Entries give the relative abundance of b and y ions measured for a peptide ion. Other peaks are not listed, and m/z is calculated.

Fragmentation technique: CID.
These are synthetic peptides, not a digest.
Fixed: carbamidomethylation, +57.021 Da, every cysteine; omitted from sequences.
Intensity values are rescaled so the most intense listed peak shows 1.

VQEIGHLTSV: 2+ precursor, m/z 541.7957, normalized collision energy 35
205.1183 ... 0.220 (y2)
228.1343 ... 0.420 (b2)
306.1660 ... 0.040 (y3)
357.1768 ... 0.240 (b3)
419.2500 ... 0.060 (y4)
428.2322 ... 0.040 (y8^2+)
439.7402 ... 0.110 (b8^2+)
470.2609 ... 0.140 (b4)
483.2562 ... 0.460 (b9^2+)
492.2614 ... 0.180 (y9^2+)
527.2824 ... 0.040 (b5)
556.3090 ... 0.030 (y5)
613.3304 ... 0.300 (y6)
664.3413 ... 0.100 (b6)
726.4145 ... 0.290 (y7)
777.4254 ... 0.150 (b7)
855.4570 ... 1.000 (y8)
878.4730 ... 0.520 (b8)
965.5051 ... 0.080 (b9)
983.5156 ... 0.030 (y9)

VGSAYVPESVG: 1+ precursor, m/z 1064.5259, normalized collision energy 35
478.2296 ... 0.030 (b5)
488.2351 ... 0.940 (y5)
577.2980 ... 0.230 (b6)
587.3035 ... 0.090 (y6)
674.3508 ... 0.030 (b7)
750.3668 ... 0.030 (y7)
803.3934 ... 0.100 (b8)
821.4039 ... 0.010 (y8)
890.4254 ... 0.190 (b9)
908.4360 ... 0.010 (y9)
989.4938 ... 1.000 (b10)

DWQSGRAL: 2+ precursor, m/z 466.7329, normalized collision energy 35
203.1390 ... 0.060 (y2)
302.1135 ... 0.670 (b2)
316.1797 ... 0.100 (y6^2+)
359.2401 ... 0.040 (y3)
365.6670 ... 0.020 (b6^2+)
401.1855 ... 0.110 (b7^2+)
409.2194 ... 0.070 (y7^2+)
416.2616 ... 0.360 (y4)
430.1721 ... 0.250 (b3)
503.2936 ... 0.950 (y5)
517.2042 ... 0.180 (b4)
631.3522 ... 1.000 (y6)
730.3267 ... 0.090 (b6)
801.3638 ... 0.080 (b7)

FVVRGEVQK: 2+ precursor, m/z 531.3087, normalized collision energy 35
247.1441 ... 0.150 (b2)
275.1714 ... 0.060 (y2)
280.6556 ... 0.020 (y5^2+)
344.6925 ... 0.030 (b6^2+)
374.2398 ... 0.280 (y3)
394.2267 ... 0.050 (b7^2+)
408.2403 ... 0.150 (y7^2+)
458.2560 ... 0.140 (b8^2+)
503.2824 ... 1.000 (y4)
559.3351 ... 0.020 (b5)
560.3038 ... 0.140 (y5)
688.3777 ... 0.630 (b6)
716.4050 ... 0.050 (y6)
787.4461 ... 0.780 (b7)
815.4734 ... 0.210 (y7)
914.5418 ... 0.060 (y8)
915.5047 ... 0.790 (b8)

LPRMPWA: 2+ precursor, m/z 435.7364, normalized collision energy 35
211.1441 ... 0.020 (b2)
276.1343 ... 0.020 (y2)
298.1729 ... 0.030 (b5^2+)
367.2452 ... 0.010 (b3)
373.1870 ... 0.080 (y3)
379.1943 ... 0.300 (y6^2+)
391.2125 ... 1.000 (b6^2+)
498.2857 ... 0.110 (b4)
504.2275 ... 0.020 (y4)
595.3384 ... 0.030 (b5)
660.3286 ... 0.050 (y5)
757.3814 ... 0.090 (y6)
781.4178 ... 0.070 (b6)